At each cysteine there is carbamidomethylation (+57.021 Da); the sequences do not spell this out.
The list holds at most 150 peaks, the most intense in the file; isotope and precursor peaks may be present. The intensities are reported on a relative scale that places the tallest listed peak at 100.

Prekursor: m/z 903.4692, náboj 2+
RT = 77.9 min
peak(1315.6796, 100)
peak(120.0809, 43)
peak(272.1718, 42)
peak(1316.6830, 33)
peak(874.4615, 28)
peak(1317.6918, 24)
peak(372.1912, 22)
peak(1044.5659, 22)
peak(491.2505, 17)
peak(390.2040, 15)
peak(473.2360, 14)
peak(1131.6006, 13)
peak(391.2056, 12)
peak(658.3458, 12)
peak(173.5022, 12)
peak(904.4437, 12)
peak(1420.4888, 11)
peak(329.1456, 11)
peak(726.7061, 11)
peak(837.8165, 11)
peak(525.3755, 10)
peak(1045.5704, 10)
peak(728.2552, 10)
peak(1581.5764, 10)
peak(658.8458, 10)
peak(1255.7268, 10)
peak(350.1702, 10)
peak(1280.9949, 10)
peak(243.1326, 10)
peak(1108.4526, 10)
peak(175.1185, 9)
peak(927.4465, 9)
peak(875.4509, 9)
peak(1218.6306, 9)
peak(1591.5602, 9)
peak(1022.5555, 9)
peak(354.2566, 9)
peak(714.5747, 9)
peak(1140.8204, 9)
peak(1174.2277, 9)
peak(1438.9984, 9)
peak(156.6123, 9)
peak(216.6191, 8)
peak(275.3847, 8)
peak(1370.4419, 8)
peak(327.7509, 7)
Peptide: [Formyl]-ITFTPSSGISSEVTVPR
Confidence: moderate, 75%
Lower-ranked matches: IT[Formyl]FTPSSGISSEVTVPR (very low, 10%)
Neutral mass: 1804.924 Da
What each peak is (first sequence):
ion	m/z
immonium F	120.0809
y1	175.1185
b2	243.1326
y2	272.1718
int(PSSG)	329.1456
int(TFT)	350.1702
b3-18	372.1912
b3	390.2040
b4-18	473.2360
b4	491.2505
y13^2	658.3458
y13^2 isotope	658.8458
y8	874.4615
y10	1044.5659
y10 isotope	1045.5704
y11	1131.6006
y12	1218.6306
y13	1315.6796
y13 isotope	1316.6830
y13 2nd isotope	1317.6918

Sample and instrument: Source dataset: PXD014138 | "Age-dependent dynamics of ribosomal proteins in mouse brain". Organism: Mus musculus. Conditions of this sample: strain: CD-1 IGS. Proteolysis was carried out with trypsin. The spectra were recorded on Orbitrap Fusion.